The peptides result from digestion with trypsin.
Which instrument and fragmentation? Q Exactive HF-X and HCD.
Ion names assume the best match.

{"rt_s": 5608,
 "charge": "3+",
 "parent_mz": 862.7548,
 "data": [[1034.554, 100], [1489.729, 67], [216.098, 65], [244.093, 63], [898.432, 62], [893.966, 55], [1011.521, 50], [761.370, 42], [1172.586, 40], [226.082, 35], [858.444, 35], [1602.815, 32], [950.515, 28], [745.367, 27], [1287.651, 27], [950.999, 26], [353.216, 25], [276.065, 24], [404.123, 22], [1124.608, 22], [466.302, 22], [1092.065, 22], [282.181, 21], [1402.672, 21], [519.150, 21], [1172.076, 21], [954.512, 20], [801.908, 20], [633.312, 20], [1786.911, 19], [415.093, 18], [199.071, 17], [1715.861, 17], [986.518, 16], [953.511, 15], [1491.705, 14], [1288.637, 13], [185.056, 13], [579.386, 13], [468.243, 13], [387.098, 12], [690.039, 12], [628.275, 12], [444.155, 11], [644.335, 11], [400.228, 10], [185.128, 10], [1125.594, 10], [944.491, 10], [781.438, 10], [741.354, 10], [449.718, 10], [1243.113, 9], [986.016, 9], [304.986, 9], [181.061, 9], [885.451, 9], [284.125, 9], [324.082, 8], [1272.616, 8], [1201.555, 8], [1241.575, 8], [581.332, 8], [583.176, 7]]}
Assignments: {"y5": 633.312, "y6": 761.370, "y7": 898.432, "y7^2": 449.718, "y8": 1011.521, "y9": 1124.608, "y10": 1287.651, "y10^2": 644.335, "y11": 1402.672, "y12": 1489.729, "y12^2": 745.367, "y13": 1602.815, "y13^2": 801.908, "y14": 1715.861, "y14^2": 858.444, "y15": 1786.911, "y15^2": 893.966, "y16^2": 950.515, "y17^2": 986.016, "y18^2": 1034.554, "y19^2": 1092.065, "y20^2": 1172.076, "b2": 244.093, "b3": 404.123, "b4": 519.150, "y15-NH3^2": 885.451, "b2-H2O": 226.082, "b3-NH3": 387.098, "a2": 216.098, "int(AL)": 185.128, "int(C[+57.0215]D)": 276.065, "int(PAL)": 282.181, "int(DPA)": 284.125, "int(PALA)": 353.216, "int(C[+57.0215]DPA)": 444.155, "int(PALAL)": 466.302, "int(PALALL)": 579.386, "y17^2 13C": 986.518, "y20^2 13C": 1172.586}
Candidates:
  NEC[+57.0215]DPALALLSDYILHQNNVMR 0.99
PTMs: carbamidomethylation on C3; Elemental formula: C110H176N32O36S2; Mass error: +2.3 ppm; Bonds covered: 16 of 21; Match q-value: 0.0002; Order not fixed by the main ion series: N1-E2, N18-R22